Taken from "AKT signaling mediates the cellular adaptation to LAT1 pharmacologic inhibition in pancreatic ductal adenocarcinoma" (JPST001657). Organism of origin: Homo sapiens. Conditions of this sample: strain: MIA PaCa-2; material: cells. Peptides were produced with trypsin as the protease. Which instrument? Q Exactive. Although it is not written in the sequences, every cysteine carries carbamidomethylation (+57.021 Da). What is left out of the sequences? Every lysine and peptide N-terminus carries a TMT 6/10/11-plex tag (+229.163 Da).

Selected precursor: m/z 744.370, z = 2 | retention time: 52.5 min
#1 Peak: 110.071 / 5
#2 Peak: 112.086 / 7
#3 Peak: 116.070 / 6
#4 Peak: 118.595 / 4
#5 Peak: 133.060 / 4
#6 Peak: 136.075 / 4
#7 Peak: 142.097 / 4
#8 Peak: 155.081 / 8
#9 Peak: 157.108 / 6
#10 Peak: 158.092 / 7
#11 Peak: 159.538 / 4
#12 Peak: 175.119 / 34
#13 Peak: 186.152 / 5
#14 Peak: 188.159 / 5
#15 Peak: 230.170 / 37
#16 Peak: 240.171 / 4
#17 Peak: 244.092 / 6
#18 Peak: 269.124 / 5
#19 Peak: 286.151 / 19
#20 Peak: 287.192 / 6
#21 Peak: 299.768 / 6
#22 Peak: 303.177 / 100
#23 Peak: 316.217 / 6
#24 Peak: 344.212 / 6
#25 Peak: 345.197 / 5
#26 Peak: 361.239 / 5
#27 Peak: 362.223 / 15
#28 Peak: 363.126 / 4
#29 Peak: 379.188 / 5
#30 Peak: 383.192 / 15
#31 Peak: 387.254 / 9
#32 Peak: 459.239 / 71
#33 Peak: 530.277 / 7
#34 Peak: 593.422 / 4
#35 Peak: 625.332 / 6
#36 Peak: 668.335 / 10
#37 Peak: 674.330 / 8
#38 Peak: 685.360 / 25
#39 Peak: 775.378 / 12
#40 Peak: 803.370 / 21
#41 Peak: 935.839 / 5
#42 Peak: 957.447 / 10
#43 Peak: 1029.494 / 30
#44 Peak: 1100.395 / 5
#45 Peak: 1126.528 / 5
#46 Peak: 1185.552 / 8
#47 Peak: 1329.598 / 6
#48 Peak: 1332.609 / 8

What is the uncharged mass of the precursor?
1486.725 Da, calculated as (m/z − 1.00728) × 2.

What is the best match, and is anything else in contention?
1. GGN(deam)ASGEPGLDQR - 0.98

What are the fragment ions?
- immonium R-NH3, 112.086
- internal PG, 155.081
- y1-H2O, 157.108
- y1-NH3, 158.092
- y1, 175.119
- cleaved tag, 230.170
- internal DQ, 244.092
- y2-NH3, 286.151
- b1, 287.192
- y2, 303.177
- a2, 316.217
- b2, 344.212
- internal PGLD, 383.192
- b3, 459.239
- b4, 530.277
- y6-NH3, 668.335
- b6, 674.330
- y6, 685.360
- a7, 775.378
- b7, 803.370
- b9, 957.447
- y10, 1029.494
- b11, 1185.552

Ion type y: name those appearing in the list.
y1, y2, y6 and y10.

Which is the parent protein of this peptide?
Lysine-specific demethylase 3B (KDM3B, Q7LBC6), residues 326 to 338.